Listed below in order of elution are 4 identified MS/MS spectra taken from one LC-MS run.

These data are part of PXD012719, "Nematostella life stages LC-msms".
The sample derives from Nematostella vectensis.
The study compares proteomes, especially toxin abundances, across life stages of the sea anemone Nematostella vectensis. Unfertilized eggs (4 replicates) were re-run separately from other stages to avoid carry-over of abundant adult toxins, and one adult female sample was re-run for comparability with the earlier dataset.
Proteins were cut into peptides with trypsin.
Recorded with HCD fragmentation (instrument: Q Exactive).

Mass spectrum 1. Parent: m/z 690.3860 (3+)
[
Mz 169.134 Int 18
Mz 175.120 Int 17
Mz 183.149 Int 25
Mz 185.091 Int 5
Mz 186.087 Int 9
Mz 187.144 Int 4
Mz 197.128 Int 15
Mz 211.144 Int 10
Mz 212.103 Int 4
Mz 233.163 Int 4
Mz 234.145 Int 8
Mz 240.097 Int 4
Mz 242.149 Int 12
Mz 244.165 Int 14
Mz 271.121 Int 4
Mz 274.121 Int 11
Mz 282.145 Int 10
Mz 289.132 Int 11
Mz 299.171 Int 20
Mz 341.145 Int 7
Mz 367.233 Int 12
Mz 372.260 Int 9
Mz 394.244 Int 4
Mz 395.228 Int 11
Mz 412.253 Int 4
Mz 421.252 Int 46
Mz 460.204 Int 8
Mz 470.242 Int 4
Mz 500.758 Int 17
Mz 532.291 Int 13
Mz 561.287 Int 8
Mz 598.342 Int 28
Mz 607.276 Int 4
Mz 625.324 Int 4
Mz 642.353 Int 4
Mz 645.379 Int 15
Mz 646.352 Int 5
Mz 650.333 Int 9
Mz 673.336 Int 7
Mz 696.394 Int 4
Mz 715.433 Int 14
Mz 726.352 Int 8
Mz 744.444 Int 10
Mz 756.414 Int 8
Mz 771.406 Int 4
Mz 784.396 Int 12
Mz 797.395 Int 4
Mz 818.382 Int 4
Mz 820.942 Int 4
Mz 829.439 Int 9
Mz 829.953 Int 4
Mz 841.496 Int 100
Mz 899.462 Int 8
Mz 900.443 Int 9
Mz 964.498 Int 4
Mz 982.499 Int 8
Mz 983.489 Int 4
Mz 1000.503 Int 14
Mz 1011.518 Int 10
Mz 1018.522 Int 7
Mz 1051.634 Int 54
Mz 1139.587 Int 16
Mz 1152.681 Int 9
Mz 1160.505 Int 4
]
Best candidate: QGLLFTEQTPIPVLC[Carbamidomethyl]KPK
Confidence: 99%
Bonds covered: 11 of 17
Measured neutral mass: 2068.136 Da
Ions assigned:
[
Mz 169.134 Int 18 <int PV-CO>
Mz 175.120 Int 17 <unknown>
Mz 183.149 Int 25 <int PI-CO>
Mz 185.091 Int 5 <unknown>
Mz 186.087 Int 9 <b2>
Mz 187.144 Int 4 <unknown>
Mz 197.128 Int 15 <int PV>
Mz 211.144 Int 10 <int PI>
Mz 212.103 Int 4 <unknown>
Mz 233.163 Int 4 <unknown>
Mz 234.145 Int 8 <unknown>
Mz 240.097 Int 4 <unknown>
Mz 242.149 Int 12 <unknown>
Mz 244.165 Int 14 <y2>
Mz 271.121 Int 4 <unknown>
Mz 274.121 Int 11 <int LC[Carbamidomethyl]>
Mz 282.145 Int 10 <b3-NH3>
Mz 289.132 Int 11 <int C[Carbamidomethyl]K>
Mz 299.171 Int 20 <b3>
Mz 341.145 Int 7 <unknown>
Mz 367.233 Int 12 <unknown>
Mz 372.260 Int 9 <y3>
Mz 394.244 Int 4 <b4-H2O>
Mz 395.228 Int 11 <b4-NH3>
Mz 412.253 Int 4 <b4>
Mz 421.252 Int 46 <y7^2+>
Mz 460.204 Int 8 <int TEQT>
Mz 470.242 Int 4 <int PVLC[Carbamidomethyl]>
Mz 500.758 Int 17 <unknown>
Mz 532.291 Int 13 <y4>
Mz 561.287 Int 8 <unknown>
Mz 598.342 Int 28 <int PVLC[Carbamidomethyl]K>
Mz 607.276 Int 4 <unknown>
Mz 625.324 Int 4 <unknown>
Mz 642.353 Int 4 <unknown>
Mz 645.379 Int 15 <y5>
Mz 646.352 Int 5 <unknown>
Mz 650.333 Int 9 <unknown>
Mz 673.336 Int 7 <unknown>
Mz 696.394 Int 4 <y12-H2O^2+>
Mz 715.433 Int 14 <unknown>
Mz 726.352 Int 8 <unknown>
Mz 744.444 Int 10 <y6>
Mz 756.414 Int 8 <unknown>
Mz 771.406 Int 4 <b7-H2O>
Mz 784.396 Int 12 <unknown>
Mz 797.395 Int 4 <unknown>
Mz 818.382 Int 4 <unknown>
Mz 820.942 Int 4 <y14-NH3^2+>
Mz 829.439 Int 9 <unknown>
Mz 829.953 Int 4 <unknown>
Mz 841.496 Int 100 <y7>
Mz 899.462 Int 8 <b8-H2O>
Mz 900.443 Int 9 <b8-NH3>
Mz 964.498 Int 4 <unknown>
Mz 982.499 Int 8 <unknown>
Mz 983.489 Int 4 <unknown>
Mz 1000.503 Int 14 <b9-H2O>
Mz 1011.518 Int 10 <unknown>
Mz 1018.522 Int 7 <b9>
Mz 1051.634 Int 54 <y9>
Mz 1139.587 Int 16 <unknown>
Mz 1152.681 Int 9 <y10>
Mz 1160.505 Int 4 <unknown>
]

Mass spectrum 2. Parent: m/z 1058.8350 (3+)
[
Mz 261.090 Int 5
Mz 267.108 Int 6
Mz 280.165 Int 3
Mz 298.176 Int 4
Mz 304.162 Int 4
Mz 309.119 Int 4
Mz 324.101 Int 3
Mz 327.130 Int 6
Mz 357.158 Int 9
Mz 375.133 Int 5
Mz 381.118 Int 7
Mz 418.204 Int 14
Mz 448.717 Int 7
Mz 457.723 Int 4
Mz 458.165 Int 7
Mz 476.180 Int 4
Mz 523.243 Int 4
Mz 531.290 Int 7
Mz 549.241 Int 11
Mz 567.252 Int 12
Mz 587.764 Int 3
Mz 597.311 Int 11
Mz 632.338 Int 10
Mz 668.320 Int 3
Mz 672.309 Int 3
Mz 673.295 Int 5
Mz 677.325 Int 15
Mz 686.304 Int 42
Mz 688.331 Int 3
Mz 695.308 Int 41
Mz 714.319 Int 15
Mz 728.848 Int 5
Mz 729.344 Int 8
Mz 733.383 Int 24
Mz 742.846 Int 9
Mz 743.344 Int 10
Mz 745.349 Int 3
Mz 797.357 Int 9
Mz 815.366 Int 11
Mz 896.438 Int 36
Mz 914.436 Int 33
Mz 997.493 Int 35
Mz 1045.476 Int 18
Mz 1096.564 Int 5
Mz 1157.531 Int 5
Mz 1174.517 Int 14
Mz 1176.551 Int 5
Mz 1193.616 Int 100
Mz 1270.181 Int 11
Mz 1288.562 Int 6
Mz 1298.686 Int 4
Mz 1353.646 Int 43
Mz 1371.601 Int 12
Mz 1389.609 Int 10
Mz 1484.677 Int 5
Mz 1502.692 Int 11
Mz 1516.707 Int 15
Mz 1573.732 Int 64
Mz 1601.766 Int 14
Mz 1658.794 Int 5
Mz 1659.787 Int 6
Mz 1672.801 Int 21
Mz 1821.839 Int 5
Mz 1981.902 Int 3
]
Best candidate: HENSVFTVMENTLVGYC[Carbamidomethyl]PVTYTTLNER
Confidence: 99%
Bonds covered: 21 of 26
Measured neutral mass: 3173.483 Da
Ions assigned:
[
Mz 261.090 Int 5 <int ME>
Mz 267.108 Int 6 <b2>
Mz 280.165 Int 3 <int PVT-H2O>
Mz 298.176 Int 4 <int PVT>
Mz 304.162 Int 4 <y2>
Mz 309.119 Int 4 <unknown>
Mz 324.101 Int 3 <int YC[Carbamidomethyl]>
Mz 327.130 Int 6 <unknown>
Mz 357.158 Int 9 <int C[Carbamidomethyl]PV>
Mz 375.133 Int 5 <int MEN>
Mz 381.118 Int 7 <unknown>
Mz 418.204 Int 14 <y3>
Mz 448.717 Int 7 <b8-H2O^2+>
Mz 457.723 Int 4 <b8^2+>
Mz 458.165 Int 7 <unknown>
Mz 476.180 Int 4 <int MENT>
Mz 523.243 Int 4 <b9^2+>
Mz 531.290 Int 7 <y4>
Mz 549.241 Int 11 <b5-H2O>
Mz 567.252 Int 12 <b5>
Mz 587.764 Int 3 <b10^2+>
Mz 597.311 Int 11 <y10^2+>
Mz 632.338 Int 10 <y5>
Mz 668.320 Int 3 <y11-H2O^2+>
Mz 672.309 Int 3 <unknown>
Mz 673.295 Int 5 <unknown>
Mz 677.325 Int 15 <y11^2+>
Mz 686.304 Int 42 <b12-H2O^2+>
Mz 688.331 Int 3 <unknown>
Mz 695.308 Int 41 <b12^2+>
Mz 714.319 Int 15 <b6>
Mz 728.848 Int 5 <unknown>
Mz 729.344 Int 8 <unknown>
Mz 733.383 Int 24 <y6>
Mz 742.846 Int 9 <b13-H2O^2+>
Mz 743.344 Int 10 <b13-NH3^2+>
Mz 745.349 Int 3 <unknown>
Mz 797.357 Int 9 <b7-H2O>
Mz 815.366 Int 11 <b7>
Mz 896.438 Int 36 <unknown>
Mz 914.436 Int 33 <b8>
Mz 997.493 Int 35 <y8>
Mz 1045.476 Int 18 <b9>
Mz 1096.564 Int 5 <y9>
Mz 1157.531 Int 5 <unknown>
Mz 1174.517 Int 14 <b10>
Mz 1176.551 Int 5 <unknown>
Mz 1193.616 Int 100 <y10>
Mz 1270.181 Int 11 <unknown>
Mz 1288.562 Int 6 <b11>
Mz 1298.686 Int 4 <unknown>
Mz 1353.646 Int 43 <y11>
Mz 1371.601 Int 12 <b12-H2O>
Mz 1389.609 Int 10 <b12>
Mz 1484.677 Int 5 <b13-H2O>
Mz 1502.692 Int 11 <b13>
Mz 1516.707 Int 15 <y12>
Mz 1573.732 Int 64 <y13>
Mz 1601.766 Int 14 <b14>
Mz 1658.794 Int 5 <b15>
Mz 1659.787 Int 6 <b15 isotope>
Mz 1672.801 Int 21 <y14>
Mz 1821.839 Int 5 <b16>
Mz 1981.902 Int 3 <unknown>
]

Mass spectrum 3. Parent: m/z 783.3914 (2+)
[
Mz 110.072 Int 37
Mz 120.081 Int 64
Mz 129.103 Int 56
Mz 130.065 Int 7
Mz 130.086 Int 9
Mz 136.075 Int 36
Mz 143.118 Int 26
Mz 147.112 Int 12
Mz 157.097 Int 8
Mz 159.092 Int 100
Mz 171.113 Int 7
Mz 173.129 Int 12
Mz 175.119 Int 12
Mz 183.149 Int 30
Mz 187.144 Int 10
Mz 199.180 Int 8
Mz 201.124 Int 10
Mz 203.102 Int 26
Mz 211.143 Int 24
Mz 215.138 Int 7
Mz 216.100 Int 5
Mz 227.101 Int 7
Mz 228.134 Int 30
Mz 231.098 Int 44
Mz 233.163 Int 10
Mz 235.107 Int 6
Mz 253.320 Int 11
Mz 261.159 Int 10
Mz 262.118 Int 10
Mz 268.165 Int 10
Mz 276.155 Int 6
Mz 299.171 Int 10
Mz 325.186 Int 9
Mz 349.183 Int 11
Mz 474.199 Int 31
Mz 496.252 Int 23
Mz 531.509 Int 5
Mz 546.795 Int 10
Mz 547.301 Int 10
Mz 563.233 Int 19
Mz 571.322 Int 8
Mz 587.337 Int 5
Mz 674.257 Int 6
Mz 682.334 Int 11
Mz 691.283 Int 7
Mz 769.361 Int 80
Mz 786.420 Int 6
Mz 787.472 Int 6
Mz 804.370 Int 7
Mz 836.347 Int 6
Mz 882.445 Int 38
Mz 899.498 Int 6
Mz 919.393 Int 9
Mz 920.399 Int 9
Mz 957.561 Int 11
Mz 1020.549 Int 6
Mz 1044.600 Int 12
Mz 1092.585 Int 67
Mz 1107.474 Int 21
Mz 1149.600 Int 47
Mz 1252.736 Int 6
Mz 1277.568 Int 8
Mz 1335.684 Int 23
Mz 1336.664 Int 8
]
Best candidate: TEWGPLISWFSSR
Confidence: 99%
Bonds covered: 9 of 12
Measured neutral mass: 1564.768 Da
Ions assigned:
[
Mz 110.072 Int 37 <unknown>
Mz 120.081 Int 64 <immonium F>
Mz 129.103 Int 56 <unknown>
Mz 130.065 Int 7 <unknown>
Mz 130.086 Int 9 <unknown>
Mz 136.075 Int 36 <unknown>
Mz 143.118 Int 26 <unknown>
Mz 147.112 Int 12 <unknown>
Mz 157.097 Int 8 <unknown>
Mz 159.092 Int 100 <immonium W>
Mz 171.113 Int 7 <unknown>
Mz 173.129 Int 12 <int IS-CO>
Mz 175.119 Int 12 <y1>
Mz 183.149 Int 30 <int PL-CO>
Mz 187.144 Int 10 <unknown>
Mz 199.180 Int 8 <unknown>
Mz 201.124 Int 10 <int IS>
Mz 203.102 Int 26 <a2>
Mz 211.143 Int 24 <int PL>
Mz 215.138 Int 7 <unknown>
Mz 216.100 Int 5 <unknown>
Mz 227.101 Int 7 <unknown>
Mz 228.134 Int 30 <unknown>
Mz 231.098 Int 44 <b2>
Mz 233.163 Int 10 <unknown>
Mz 235.107 Int 6 <int FS>
Mz 253.320 Int 11 <unknown>
Mz 261.159 Int 10 <unknown>
Mz 262.118 Int 10 <unknown>
Mz 268.165 Int 10 <int GPL>
Mz 276.155 Int 6 <unknown>
Mz 299.171 Int 10 <unknown>
Mz 325.186 Int 9 <unknown>
Mz 349.183 Int 11 <y3>
Mz 474.199 Int 31 <b4>
Mz 496.252 Int 23 <y4>
Mz 531.509 Int 5 <unknown>
Mz 546.795 Int 10 <y9^2+>
Mz 547.301 Int 10 <y9^2+ isotope>
Mz 563.233 Int 19 <unknown>
Mz 571.322 Int 8 <unknown>
Mz 587.337 Int 5 <unknown>
Mz 674.257 Int 6 <unknown>
Mz 682.334 Int 11 <y5>
Mz 691.283 Int 7 <unknown>
Mz 769.361 Int 80 <y6>
Mz 786.420 Int 6 <unknown>
Mz 787.472 Int 6 <unknown>
Mz 804.370 Int 7 <unknown>
Mz 836.347 Int 6 <unknown>
Mz 882.445 Int 38 <y7>
Mz 899.498 Int 6 <unknown>
Mz 919.393 Int 9 <unknown>
Mz 920.399 Int 9 <unknown>
Mz 957.561 Int 11 <unknown>
Mz 1020.549 Int 6 <unknown>
Mz 1044.600 Int 12 <unknown>
Mz 1092.585 Int 67 <y9>
Mz 1107.474 Int 21 <unknown>
Mz 1149.600 Int 47 <y10>
Mz 1252.736 Int 6 <unknown>
Mz 1277.568 Int 8 <unknown>
Mz 1335.684 Int 23 <y11>
Mz 1336.664 Int 8 <unknown>
]

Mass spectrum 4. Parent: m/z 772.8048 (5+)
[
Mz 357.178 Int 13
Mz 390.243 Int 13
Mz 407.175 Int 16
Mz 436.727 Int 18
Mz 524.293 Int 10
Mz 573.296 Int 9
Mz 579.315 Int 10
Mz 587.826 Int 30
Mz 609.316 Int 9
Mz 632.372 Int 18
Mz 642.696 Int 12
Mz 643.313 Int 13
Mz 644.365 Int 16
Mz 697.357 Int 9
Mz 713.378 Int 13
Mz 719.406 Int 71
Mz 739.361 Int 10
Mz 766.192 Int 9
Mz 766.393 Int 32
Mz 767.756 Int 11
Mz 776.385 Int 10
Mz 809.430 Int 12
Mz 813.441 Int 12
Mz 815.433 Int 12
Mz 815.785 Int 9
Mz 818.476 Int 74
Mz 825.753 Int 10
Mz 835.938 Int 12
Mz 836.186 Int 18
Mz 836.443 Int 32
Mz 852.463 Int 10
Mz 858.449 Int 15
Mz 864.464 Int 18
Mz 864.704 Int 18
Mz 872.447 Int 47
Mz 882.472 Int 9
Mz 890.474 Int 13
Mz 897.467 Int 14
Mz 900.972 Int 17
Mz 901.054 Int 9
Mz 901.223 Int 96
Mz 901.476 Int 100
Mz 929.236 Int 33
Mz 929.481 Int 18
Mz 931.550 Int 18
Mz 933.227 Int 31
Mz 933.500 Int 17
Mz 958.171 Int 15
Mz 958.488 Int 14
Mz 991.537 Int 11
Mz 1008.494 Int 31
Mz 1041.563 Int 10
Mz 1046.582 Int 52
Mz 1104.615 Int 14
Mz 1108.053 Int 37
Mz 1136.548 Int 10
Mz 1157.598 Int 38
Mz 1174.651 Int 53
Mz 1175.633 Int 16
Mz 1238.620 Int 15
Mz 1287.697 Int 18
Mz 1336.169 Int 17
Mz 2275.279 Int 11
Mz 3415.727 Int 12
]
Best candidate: MQFLGYHLNIAEVGARMEGLQDVIQDIVSEIKSR
Confidence: 90%
Bonds covered: 12 of 33
Measured neutral mass: 3858.988 Da
Ions assigned:
[
Mz 357.178 Int 13 <int LQD>
Mz 390.243 Int 13 <y3>
Mz 407.175 Int 16 <b3>
Mz 436.727 Int 18 <unknown>
Mz 524.293 Int 10 <unknown>
Mz 573.296 Int 9 <unknown>
Mz 579.315 Int 10 <y10-NH3^2+>
Mz 587.826 Int 30 <y10^2+>
Mz 609.316 Int 9 <b10^2+>
Mz 632.372 Int 18 <y5>
Mz 642.696 Int 12 <unknown>
Mz 643.313 Int 13 <unknown>
Mz 644.365 Int 16 <y11^2+>
Mz 697.357 Int 9 <unknown>
Mz 713.378 Int 13 <unknown>
Mz 719.406 Int 71 <y6>
Mz 739.361 Int 10 <unknown>
Mz 766.192 Int 9 <unknown>
Mz 766.393 Int 32 <unknown>
Mz 767.756 Int 11 <unknown>
Mz 776.385 Int 10 <unknown>
Mz 809.430 Int 12 <unknown>
Mz 813.441 Int 12 <unknown>
Mz 815.433 Int 12 <y14^2+>
Mz 815.785 Int 9 <unknown>
Mz 818.476 Int 74 <y7>
Mz 825.753 Int 10 <unknown>
Mz 835.938 Int 12 <unknown>
Mz 836.186 Int 18 <unknown>
Mz 836.443 Int 32 <unknown>
Mz 852.463 Int 10 <unknown>
Mz 858.449 Int 15 <unknown>
Mz 864.464 Int 18 <unknown>
Mz 864.704 Int 18 <unknown>
Mz 872.447 Int 47 <unknown>
Mz 882.472 Int 9 <unknown>
Mz 890.474 Int 13 <unknown>
Mz 897.467 Int 14 <unknown>
Mz 900.972 Int 17 <b16^2+>
Mz 901.054 Int 9 <unknown>
Mz 901.223 Int 96 <unknown>
Mz 901.476 Int 100 <unknown>
Mz 929.236 Int 33 <unknown>
Mz 929.481 Int 18 <unknown>
Mz 931.550 Int 18 <y8>
Mz 933.227 Int 31 <unknown>
Mz 933.500 Int 17 <unknown>
Mz 958.171 Int 15 <unknown>
Mz 958.488 Int 14 <unknown>
Mz 991.537 Int 11 <unknown>
Mz 1008.494 Int 31 <unknown>
Mz 1041.563 Int 10 <unknown>
Mz 1046.582 Int 52 <y9>
Mz 1104.615 Int 14 <unknown>
Mz 1108.053 Int 37 <unknown>
Mz 1136.548 Int 10 <unknown>
Mz 1157.598 Int 38 <b31^3+>
Mz 1174.651 Int 53 <y10>
Mz 1175.633 Int 16 <unknown>
Mz 1238.620 Int 15 <unknown>
Mz 1287.697 Int 18 <unknown>
Mz 1336.169 Int 17 <unknown>
Mz 2275.279 Int 11 <unknown>
Mz 3415.727 Int 12 <unknown>
]